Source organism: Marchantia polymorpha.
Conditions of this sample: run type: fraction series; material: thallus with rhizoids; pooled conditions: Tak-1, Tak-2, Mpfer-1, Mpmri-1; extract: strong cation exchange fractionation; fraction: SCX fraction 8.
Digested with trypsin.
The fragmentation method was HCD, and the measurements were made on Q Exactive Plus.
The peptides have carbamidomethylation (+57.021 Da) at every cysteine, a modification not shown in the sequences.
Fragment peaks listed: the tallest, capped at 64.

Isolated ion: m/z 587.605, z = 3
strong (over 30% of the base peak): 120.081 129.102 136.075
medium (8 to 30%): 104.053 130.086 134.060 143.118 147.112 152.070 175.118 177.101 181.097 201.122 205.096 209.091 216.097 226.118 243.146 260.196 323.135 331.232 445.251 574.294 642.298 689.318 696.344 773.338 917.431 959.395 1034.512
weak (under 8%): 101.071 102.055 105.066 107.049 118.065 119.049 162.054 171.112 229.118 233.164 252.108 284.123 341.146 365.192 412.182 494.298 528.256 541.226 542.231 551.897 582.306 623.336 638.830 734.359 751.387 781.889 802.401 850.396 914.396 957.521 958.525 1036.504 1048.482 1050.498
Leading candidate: NHLYNMADIDEGVNR - very strong, 99%
Bond coverage: 11 of 14
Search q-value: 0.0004
Protein match: Galactosyl transferase GMA12/MNN10 family protein (AXG93_4079s1060, A0A176VTF4)
Neutral mass: 1759.793 Da
Peaks accounted for: 175.118 [y1]; 445.251 [y4]; 574.294 [y5]; 689.318 [y6]; 802.401 [y7]; 917.431 [y8]; 252.108 [b2]; 365.192 [b3]; 528.256 [b4]; 642.298 [b5]; 773.338 [b6]; 959.395 [b8]; 102.055 [immonium E]; 104.053 [immonium M]; 136.075 [immonium Y]